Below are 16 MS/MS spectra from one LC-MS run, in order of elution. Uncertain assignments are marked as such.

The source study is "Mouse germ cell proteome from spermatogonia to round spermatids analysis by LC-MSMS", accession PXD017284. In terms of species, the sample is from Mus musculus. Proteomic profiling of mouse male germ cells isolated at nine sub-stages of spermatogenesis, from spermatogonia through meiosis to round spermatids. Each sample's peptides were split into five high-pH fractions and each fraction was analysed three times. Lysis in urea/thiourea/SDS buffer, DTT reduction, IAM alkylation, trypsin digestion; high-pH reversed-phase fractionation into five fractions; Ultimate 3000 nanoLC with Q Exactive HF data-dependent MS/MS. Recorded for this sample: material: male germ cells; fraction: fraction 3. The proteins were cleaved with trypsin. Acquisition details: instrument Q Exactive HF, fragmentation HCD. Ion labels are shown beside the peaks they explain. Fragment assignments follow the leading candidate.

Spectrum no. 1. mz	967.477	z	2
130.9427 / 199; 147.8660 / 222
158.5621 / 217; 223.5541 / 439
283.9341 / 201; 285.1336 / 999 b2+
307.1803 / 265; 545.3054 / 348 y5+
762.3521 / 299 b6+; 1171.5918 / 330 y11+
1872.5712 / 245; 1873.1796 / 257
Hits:
  FHFSDKPQADSKPVSSR as its M+1 isotope 60%

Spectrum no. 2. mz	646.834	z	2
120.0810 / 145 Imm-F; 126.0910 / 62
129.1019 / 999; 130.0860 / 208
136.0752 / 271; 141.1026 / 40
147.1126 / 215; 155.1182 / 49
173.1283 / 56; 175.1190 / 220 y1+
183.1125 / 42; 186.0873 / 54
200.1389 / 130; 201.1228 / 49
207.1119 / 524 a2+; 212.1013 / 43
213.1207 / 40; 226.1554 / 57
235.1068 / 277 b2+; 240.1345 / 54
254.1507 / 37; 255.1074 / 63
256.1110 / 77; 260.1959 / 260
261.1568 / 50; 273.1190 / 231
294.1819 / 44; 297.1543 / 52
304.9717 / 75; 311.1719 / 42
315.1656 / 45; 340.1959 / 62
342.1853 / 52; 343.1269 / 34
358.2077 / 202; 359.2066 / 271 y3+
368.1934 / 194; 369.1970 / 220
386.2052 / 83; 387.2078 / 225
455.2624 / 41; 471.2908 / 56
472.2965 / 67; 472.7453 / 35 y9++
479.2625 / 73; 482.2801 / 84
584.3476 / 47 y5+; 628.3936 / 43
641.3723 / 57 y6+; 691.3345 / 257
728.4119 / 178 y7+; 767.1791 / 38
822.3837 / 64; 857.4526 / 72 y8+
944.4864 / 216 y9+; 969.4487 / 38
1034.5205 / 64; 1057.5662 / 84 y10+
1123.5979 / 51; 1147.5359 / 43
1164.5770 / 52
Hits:
  SFLSESGPKPSR as its M+1 isotope 99%
Molecular formula: C56H90N16O19
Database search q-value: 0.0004
Protein's organism: Mus musculus

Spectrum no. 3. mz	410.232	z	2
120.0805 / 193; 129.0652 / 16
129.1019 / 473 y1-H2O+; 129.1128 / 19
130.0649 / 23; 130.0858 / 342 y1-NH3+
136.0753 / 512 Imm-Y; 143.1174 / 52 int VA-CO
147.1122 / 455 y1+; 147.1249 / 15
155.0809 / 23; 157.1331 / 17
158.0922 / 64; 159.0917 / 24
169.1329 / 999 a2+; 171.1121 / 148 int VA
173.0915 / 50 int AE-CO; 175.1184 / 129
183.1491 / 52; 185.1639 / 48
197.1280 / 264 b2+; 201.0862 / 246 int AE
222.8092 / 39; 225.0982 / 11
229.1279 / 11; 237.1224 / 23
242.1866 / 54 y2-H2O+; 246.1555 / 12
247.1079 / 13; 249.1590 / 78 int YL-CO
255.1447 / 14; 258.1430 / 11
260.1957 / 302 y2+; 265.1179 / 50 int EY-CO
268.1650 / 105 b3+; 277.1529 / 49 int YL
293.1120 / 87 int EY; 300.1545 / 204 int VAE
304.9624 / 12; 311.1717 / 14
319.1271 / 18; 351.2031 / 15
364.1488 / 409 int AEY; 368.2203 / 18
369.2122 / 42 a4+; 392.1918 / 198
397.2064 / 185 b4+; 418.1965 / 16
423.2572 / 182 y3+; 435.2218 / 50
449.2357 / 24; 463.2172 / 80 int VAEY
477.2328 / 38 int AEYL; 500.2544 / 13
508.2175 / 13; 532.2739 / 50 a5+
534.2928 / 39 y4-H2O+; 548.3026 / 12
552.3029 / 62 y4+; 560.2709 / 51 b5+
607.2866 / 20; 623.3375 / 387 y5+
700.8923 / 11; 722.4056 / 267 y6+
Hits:
  PVAEYLK 99%
Molecular formula: C39H62N8O11
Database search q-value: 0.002
Protein's organism: Mus musculus

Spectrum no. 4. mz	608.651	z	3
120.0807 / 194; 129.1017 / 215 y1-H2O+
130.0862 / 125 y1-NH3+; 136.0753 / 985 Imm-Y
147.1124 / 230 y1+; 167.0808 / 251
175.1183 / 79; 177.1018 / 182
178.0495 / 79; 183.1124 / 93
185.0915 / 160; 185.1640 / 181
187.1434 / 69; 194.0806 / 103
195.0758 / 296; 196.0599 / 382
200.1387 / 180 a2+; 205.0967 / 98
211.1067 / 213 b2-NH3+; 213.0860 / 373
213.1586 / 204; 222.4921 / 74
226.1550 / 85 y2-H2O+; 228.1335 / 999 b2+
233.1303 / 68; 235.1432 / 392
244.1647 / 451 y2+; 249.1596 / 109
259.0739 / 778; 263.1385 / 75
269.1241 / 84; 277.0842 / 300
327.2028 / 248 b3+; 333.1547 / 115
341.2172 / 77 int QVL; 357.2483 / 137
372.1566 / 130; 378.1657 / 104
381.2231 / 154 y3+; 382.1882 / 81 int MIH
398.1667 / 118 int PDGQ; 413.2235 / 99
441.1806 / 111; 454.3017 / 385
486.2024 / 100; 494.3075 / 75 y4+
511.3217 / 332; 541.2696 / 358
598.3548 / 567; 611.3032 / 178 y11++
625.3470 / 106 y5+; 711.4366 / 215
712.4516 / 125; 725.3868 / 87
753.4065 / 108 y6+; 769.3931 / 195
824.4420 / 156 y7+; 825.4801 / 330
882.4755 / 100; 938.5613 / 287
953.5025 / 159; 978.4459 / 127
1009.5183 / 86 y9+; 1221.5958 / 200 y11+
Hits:
  VQVLYPDGQAQMIHPK 99%
Molecular formula: C82H130N22O23S
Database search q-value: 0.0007
Protein's organism: Mus musculus

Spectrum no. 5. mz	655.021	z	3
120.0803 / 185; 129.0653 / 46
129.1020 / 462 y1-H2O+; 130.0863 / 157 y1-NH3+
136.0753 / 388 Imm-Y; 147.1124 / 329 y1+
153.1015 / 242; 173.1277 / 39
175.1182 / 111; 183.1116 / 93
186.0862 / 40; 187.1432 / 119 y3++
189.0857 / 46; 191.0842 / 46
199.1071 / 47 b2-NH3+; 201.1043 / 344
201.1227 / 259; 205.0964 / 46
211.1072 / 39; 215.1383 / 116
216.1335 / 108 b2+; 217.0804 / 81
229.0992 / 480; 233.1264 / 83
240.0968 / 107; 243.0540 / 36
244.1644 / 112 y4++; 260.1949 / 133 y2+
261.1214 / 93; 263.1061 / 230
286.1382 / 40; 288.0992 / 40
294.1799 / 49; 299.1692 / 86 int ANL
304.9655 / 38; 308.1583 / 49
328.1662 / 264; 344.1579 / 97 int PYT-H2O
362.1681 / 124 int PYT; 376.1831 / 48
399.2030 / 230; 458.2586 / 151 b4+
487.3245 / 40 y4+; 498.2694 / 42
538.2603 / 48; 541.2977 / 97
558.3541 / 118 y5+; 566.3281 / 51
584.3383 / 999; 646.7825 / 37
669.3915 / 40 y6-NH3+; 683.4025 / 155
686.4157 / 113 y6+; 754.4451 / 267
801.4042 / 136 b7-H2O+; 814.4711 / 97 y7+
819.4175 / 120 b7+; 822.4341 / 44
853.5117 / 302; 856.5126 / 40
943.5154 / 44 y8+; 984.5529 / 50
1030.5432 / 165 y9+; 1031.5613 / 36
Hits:
  SKLEPYTLSEQQANLIK as its M+1 isotope 99%
Molecular formula: C87H144N22O29
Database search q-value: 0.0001
Protein's organism: Mus musculus

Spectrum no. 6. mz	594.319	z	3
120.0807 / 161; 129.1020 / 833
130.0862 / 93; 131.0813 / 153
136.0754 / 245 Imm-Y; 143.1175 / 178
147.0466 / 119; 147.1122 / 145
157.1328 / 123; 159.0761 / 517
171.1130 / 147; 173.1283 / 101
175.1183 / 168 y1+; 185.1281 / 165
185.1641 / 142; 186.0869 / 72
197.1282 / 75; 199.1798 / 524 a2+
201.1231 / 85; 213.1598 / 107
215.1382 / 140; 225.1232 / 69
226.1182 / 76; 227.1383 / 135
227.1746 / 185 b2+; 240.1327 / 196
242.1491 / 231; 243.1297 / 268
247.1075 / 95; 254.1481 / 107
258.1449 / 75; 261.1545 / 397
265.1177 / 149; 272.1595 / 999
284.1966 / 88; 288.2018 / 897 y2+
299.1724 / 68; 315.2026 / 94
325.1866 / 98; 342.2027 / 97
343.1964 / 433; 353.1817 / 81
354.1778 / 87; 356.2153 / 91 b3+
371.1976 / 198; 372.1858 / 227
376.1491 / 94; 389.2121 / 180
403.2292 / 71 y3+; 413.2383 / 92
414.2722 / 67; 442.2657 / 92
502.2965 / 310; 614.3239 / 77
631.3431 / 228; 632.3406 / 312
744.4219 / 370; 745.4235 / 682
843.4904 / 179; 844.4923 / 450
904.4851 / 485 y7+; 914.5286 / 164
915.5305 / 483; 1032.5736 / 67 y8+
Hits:
  LLEYTEKPLYQN(deam)LR 99%
Molecular formula: C82H129N19O25
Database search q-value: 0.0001
Protein's organism: Mus musculus

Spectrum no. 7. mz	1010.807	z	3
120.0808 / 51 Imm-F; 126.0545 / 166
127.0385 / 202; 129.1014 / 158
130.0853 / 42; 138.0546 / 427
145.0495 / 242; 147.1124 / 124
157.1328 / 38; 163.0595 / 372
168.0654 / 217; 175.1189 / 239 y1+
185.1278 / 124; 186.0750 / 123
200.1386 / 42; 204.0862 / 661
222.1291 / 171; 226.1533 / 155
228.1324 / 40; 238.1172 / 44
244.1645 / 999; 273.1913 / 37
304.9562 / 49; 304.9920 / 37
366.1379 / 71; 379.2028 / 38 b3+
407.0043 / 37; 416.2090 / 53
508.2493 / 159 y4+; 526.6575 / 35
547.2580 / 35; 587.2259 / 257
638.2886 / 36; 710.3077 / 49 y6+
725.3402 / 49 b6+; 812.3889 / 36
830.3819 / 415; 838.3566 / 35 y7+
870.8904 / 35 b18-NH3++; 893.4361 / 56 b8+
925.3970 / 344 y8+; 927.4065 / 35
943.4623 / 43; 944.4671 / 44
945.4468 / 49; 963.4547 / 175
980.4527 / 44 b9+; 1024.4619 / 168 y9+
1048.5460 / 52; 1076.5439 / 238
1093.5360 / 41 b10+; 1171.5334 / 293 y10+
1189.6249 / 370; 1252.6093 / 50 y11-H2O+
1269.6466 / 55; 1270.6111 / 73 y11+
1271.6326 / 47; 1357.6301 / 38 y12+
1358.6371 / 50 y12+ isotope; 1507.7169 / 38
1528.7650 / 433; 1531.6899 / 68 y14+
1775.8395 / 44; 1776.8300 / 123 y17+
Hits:
  QLHQMSPASLSAGTSSSSVFVSQSDAFDR as its M+3 isotope 99%
Molecular formula: C127H199N37O47S
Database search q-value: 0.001
Protein's organism: Mus musculus

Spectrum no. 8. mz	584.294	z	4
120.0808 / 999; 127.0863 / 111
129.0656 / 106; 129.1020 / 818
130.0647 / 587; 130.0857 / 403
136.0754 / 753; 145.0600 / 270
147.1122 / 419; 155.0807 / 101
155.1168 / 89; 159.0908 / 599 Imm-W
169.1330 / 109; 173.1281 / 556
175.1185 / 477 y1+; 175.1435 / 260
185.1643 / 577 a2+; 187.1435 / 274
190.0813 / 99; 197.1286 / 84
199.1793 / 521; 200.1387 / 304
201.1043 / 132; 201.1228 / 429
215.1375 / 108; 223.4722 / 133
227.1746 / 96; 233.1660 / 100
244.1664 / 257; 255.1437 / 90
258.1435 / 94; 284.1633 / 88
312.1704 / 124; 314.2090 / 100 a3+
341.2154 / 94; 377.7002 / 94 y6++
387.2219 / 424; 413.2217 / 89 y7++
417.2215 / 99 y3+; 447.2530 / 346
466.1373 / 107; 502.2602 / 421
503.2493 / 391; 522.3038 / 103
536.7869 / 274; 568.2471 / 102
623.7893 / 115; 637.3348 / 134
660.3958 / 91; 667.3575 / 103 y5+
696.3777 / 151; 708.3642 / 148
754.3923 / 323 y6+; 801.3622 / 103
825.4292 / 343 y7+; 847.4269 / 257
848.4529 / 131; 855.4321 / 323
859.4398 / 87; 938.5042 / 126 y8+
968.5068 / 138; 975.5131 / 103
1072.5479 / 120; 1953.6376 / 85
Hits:
  LVEQHGTDDWTLIASHLQNR as its M+1 isotope 90%
Molecular formula: C101H157N31O33
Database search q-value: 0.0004

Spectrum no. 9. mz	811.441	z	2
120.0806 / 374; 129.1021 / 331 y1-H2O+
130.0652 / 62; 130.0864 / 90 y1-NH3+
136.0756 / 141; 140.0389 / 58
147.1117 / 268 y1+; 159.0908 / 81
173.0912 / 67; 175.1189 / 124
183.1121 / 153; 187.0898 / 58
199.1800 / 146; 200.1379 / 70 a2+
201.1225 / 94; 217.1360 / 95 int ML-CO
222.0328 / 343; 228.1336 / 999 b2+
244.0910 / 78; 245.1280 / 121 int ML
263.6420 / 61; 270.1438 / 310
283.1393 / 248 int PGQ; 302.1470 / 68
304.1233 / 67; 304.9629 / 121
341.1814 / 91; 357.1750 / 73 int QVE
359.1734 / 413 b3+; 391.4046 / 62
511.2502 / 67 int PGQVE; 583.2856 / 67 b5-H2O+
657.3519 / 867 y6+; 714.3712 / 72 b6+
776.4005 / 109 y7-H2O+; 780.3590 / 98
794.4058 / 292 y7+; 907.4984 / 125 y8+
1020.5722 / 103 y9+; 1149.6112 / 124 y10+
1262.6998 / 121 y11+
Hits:
  LNMLEIIHPGQVEK as its M+1 isotope 99%
Molecular formula: C72H121N19O21S
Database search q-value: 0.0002
Protein's organism: Mus musculus

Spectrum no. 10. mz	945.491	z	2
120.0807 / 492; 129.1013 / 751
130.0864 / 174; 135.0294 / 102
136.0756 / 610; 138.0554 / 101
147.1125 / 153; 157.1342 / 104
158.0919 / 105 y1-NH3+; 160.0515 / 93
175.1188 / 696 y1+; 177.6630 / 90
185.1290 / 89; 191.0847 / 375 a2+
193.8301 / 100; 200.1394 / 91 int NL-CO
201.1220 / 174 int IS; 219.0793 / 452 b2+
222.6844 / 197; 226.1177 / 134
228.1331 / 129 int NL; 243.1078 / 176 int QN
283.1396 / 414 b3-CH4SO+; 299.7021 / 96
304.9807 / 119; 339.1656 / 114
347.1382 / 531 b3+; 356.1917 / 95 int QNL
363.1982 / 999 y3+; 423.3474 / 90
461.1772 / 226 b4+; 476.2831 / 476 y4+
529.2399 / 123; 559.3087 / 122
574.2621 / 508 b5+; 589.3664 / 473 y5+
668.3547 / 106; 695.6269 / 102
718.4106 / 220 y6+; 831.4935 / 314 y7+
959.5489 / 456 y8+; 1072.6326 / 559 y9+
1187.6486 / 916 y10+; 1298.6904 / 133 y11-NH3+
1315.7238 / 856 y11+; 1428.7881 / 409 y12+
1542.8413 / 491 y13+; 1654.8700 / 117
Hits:
  M(ox)AQNLQDLQLELISTR as its M+1 isotope 99%
Molecular formula: C79H137N23O28S
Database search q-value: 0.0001
Protein's organism: Mus musculus

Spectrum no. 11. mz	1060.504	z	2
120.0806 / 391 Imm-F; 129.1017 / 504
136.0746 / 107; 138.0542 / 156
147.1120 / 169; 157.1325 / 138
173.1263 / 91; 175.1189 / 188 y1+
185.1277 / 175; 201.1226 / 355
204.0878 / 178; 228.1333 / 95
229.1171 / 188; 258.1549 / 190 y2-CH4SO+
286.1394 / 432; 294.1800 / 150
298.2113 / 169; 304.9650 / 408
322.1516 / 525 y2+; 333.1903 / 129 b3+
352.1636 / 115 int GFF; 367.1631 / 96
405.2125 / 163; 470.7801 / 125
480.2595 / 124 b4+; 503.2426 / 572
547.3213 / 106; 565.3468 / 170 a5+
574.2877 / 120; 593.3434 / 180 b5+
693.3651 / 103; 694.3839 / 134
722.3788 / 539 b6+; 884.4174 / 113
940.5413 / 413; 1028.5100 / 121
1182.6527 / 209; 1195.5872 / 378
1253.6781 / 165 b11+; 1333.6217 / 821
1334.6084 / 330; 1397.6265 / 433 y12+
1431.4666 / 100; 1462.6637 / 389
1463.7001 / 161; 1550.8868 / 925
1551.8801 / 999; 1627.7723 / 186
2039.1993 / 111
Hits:
  KGFFIEPTVFSNVTDDM(ox)R as its M+1 isotope 85%
Molecular formula: C95H143N23O30S
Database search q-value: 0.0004
Protein's organism: Mus musculus

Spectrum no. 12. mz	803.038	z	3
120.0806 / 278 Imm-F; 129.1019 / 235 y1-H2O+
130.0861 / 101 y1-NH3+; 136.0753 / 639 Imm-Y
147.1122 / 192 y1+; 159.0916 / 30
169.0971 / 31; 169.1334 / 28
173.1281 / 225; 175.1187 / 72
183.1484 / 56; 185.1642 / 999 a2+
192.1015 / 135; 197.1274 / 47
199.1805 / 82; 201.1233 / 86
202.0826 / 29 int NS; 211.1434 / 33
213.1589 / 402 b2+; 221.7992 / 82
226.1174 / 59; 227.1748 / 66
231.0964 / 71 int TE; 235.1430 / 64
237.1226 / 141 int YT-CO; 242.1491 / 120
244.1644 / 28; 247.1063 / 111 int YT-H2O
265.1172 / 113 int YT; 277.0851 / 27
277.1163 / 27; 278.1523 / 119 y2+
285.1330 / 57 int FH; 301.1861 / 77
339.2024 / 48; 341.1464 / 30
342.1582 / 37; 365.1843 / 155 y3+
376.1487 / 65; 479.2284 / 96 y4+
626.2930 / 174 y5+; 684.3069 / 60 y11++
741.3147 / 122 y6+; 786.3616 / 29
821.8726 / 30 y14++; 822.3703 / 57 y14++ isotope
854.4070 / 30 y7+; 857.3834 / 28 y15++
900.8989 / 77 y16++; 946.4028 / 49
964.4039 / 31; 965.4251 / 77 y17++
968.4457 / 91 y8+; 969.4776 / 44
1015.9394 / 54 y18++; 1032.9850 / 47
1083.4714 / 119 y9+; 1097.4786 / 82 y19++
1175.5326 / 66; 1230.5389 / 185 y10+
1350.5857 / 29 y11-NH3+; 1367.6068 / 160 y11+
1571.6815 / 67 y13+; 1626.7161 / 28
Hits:
  IVYTESAAGFHFDNLDFNSMK as its M+1 isotope 99%
Molecular formula: C109H156N26O34S
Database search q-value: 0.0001
Protein's organism: Mus musculus

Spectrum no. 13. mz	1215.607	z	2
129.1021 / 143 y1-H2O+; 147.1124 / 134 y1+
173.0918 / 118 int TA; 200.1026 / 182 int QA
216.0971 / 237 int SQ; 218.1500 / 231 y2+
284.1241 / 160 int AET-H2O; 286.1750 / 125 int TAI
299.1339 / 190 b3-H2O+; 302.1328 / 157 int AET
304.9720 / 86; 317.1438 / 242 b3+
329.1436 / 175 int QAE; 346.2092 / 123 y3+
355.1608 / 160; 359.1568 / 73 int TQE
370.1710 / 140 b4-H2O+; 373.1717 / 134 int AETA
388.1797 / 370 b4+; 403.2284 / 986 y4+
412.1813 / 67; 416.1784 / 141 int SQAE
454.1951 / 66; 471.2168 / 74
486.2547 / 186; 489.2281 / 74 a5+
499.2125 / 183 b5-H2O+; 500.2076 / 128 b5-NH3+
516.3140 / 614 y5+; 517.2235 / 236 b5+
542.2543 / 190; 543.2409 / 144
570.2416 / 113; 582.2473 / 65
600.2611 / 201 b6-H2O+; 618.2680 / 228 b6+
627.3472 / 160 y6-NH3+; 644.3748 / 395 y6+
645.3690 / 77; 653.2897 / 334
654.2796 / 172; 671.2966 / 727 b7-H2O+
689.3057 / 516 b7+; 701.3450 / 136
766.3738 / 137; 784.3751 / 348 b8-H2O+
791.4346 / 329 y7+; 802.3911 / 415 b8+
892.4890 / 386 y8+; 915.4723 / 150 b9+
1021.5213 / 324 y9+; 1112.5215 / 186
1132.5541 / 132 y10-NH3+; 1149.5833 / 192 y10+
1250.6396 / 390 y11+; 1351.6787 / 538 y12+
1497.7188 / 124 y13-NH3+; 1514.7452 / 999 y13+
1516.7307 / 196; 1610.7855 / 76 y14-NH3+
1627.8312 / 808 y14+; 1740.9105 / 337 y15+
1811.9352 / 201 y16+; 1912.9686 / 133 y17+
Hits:
  TSQAETAIIYTTQETFQIGQAK as its M+1 isotope 99%
Molecular formula: C106H169N27O38
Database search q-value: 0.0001
Protein's organism: Mus musculus

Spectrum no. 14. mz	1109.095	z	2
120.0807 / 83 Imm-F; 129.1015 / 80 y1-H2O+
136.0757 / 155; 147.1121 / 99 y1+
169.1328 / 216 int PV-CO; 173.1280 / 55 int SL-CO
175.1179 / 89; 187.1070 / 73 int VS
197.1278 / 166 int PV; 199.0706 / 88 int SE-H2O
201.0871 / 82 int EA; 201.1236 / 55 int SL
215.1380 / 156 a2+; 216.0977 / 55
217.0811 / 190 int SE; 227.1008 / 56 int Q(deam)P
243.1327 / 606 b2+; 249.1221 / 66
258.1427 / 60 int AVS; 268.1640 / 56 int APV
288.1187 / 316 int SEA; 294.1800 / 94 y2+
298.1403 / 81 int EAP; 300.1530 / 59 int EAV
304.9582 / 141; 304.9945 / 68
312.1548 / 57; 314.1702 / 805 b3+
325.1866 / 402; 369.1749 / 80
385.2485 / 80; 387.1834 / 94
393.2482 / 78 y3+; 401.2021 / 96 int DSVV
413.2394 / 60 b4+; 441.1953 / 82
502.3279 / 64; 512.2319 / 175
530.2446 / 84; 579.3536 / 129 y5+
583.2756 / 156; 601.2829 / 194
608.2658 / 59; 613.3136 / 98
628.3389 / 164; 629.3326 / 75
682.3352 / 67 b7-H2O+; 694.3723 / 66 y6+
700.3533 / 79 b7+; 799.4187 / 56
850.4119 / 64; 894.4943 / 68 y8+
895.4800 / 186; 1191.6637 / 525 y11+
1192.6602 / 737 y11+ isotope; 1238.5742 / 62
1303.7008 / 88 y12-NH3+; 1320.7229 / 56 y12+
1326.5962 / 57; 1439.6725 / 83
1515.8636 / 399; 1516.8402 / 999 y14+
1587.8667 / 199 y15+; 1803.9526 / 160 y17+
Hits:
  LEAVSEAPVQ(deam)PSLSIDSVVFK as its M+1 isotope 45%
  LEAVSEAPVQPSLSIDSVVFK as its M+2 isotope 45%
Either deamidation, or the instrument picked a heavier isotope.
Protein's organism: Mus musculus

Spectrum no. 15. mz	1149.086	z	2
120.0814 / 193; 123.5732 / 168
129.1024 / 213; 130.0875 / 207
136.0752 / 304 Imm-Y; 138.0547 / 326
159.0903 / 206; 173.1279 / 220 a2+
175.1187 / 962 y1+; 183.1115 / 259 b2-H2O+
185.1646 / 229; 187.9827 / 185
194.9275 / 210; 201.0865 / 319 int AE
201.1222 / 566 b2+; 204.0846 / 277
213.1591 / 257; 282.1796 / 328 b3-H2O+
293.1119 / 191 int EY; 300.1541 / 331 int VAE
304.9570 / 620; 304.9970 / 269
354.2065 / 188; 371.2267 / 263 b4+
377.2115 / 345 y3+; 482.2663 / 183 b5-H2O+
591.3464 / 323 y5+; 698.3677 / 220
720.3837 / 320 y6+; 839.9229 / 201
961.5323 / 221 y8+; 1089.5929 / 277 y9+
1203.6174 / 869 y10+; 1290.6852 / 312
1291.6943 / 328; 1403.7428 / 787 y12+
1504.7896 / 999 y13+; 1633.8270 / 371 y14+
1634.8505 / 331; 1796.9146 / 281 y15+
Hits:
  VTVAEYETSLNQLQETLTTR as its M+1 isotope 99%
Molecular formula: C98H162N26O37
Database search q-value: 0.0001
Protein's organism: Mus musculus

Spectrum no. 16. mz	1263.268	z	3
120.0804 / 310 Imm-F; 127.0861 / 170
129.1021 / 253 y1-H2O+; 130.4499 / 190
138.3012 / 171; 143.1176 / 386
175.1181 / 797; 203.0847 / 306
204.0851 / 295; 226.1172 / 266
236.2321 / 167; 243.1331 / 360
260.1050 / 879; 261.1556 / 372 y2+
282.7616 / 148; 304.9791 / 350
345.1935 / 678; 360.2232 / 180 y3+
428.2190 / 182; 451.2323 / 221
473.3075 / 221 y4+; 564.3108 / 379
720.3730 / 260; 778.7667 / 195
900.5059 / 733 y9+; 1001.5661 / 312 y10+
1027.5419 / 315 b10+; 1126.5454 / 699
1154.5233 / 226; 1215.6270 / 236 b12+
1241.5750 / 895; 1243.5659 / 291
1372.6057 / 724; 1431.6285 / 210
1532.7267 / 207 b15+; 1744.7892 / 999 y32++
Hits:
  KLGLNMGEAIGMSTEELFNDEDLDYTPTSAALVNK as its M+1 isotope 80%
  KLGLNMGEAIGMSTEELFN(deam)DEDLDYTPTSAALVNK 5%
Either deamidation, or the instrument picked a heavier isotope.
Protein's organism: Mus musculus